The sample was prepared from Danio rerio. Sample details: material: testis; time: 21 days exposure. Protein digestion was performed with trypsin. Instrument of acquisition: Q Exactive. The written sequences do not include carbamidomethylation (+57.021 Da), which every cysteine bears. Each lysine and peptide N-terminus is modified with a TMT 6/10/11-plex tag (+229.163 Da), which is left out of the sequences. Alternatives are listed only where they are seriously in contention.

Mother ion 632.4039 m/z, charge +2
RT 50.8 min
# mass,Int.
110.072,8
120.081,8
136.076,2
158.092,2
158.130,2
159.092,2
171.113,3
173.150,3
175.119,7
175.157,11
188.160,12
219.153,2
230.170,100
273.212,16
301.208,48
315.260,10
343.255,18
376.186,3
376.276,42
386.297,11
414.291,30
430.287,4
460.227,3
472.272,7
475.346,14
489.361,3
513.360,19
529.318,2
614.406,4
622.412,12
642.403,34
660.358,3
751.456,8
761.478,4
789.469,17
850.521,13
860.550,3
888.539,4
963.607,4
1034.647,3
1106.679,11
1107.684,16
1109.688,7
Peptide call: AIVEFVK
Certainty: 99%
Alternative assignments: none
Chemical formula: C55[13C]8H104N10[15N]2O14
Mass error: -5.7 ppm
Explained intensity: 73%
Backbone bonds with an ion: 6 of 6
Source protein: Carboxypeptidase A1 (cpa1, Q4VBJ2)
Protein's organism: Danio rerio
Measured neutral mass: 1262.793 Da
Annotation: y1 at 376.276, y2 at 475.346, y3 at 622.412, y4 at 751.456, y5 at 850.521, y6 at 963.607, b1 at 301.208, b2 at 414.291, b3 at 513.360, b4 at 642.403, b5 at 789.469, b6 at 888.539, a1 at 273.212, a2 at 386.297, a4 at 614.406, a5 at 761.478, a6 at 860.550, int VEF at 376.186, imm F at 120.081, intact tag at 230.170